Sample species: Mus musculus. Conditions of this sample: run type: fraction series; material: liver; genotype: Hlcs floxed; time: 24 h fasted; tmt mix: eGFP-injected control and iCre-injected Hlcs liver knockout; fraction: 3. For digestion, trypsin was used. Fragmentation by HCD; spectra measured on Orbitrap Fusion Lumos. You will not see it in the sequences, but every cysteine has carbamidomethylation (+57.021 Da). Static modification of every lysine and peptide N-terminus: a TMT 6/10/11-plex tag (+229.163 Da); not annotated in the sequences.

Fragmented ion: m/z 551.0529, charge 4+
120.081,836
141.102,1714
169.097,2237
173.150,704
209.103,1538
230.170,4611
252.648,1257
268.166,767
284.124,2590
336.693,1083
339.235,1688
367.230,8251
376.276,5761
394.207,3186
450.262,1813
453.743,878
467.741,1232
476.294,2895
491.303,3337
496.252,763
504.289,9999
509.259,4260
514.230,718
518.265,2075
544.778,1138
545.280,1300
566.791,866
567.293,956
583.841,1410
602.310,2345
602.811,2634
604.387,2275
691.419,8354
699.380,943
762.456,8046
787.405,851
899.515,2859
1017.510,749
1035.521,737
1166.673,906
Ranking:
1. HHPADFTPAVHASLDK (confident)
PTMs: only the fixed ones
Precursor mass error: +1.4 ppm
Bonds covered: 14 of 15
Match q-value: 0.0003
Residues the ladder does not order: P3-A4
Fragment annotation:
ion	m/z
b2	504.289
y4	691.419
b1	367.230
y5	762.456
y1	376.276
whole tag	230.170
b7-H2O(2+)	509.259
y2	491.303
b5(2+)	394.207
a2	476.294
y6	899.515
b9(2+) iso1	602.811
PAD internal	284.124
b9(2+)	602.310
y3	604.387
PA internal	169.097
b7(2+)	518.265
y6(2+)	450.262
PA-CO internal	141.102
a1	339.235
HA internal	209.103
y9(2+)	583.841
b2(2+)	252.648
b6(2+)	467.741
b4(2+)	336.693
b8(2+) iso1	567.293
y11-NH3(2+)	699.380
y9	1166.673
b8(2+)	566.791
b5	787.405
imm(F)	120.081
PAV internal	268.166
b7-H2O	1017.510
b7	1035.521